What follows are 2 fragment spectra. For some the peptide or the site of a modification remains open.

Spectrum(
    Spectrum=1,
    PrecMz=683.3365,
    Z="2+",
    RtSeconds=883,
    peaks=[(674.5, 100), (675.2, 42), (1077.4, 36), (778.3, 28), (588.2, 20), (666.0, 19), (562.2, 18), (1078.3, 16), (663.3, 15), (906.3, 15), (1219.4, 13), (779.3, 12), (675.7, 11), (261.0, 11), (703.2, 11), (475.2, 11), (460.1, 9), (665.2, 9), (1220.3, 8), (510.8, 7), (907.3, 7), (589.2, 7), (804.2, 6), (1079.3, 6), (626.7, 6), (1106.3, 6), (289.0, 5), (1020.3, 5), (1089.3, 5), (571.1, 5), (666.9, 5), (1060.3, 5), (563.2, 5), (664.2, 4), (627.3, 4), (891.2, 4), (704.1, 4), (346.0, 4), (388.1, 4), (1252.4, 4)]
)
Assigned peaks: 778.3 y7; 588.2 b6; 1219.4 b12; 571.1 b6-NH3; 674.5 p-H2O++; 675.2 p-NH3++; 589.2 b6 iso1; 779.3 y7 iso1; 1220.3 b12 iso1
Match: TGTVDNNTSTDLK (leaning)

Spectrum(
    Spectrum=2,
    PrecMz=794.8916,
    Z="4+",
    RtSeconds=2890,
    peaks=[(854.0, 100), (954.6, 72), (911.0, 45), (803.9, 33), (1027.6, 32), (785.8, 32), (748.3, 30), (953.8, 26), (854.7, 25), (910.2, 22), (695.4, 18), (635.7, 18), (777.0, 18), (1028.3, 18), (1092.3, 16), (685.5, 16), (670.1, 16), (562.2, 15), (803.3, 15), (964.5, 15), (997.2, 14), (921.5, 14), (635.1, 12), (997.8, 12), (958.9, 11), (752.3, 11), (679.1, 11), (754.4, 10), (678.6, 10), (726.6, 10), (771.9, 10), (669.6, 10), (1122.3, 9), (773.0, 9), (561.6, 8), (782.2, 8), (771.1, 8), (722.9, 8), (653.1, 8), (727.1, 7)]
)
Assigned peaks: 695.4 y11++; 854.0 y14++; 911.0 y15++; 1027.6 y17++; 685.5 y17+++; 1092.3 y18++; 771.1 y19+++; 964.5 y25+++; 785.8 b15++; 727.1 b14-NH3++; 777.0 b15-H2O++; 679.1 b13++ or b7
Match: ADVQAHGEGQEFSITCLVDEEEMKKLLR picked at isotope +1 (fairly confident)
Modified residues: none
Calculated mass: 3174.5325 Da
Bond coverage: 8 of 27
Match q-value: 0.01
Source protein: Inter-alpha-trypsin inhibitor heavy chain H1 (ITIH1, P19827)

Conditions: Organism: Homo sapiens. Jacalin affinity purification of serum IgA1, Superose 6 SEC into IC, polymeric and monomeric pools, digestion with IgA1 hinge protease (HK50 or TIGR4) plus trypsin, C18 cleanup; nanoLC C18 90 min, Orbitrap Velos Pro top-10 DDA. enzyme=trypsin. Note that the instrument was LTQ Orbitrap Velos. Fragments were measured at unit resolution, so match them within 0.5 m/z.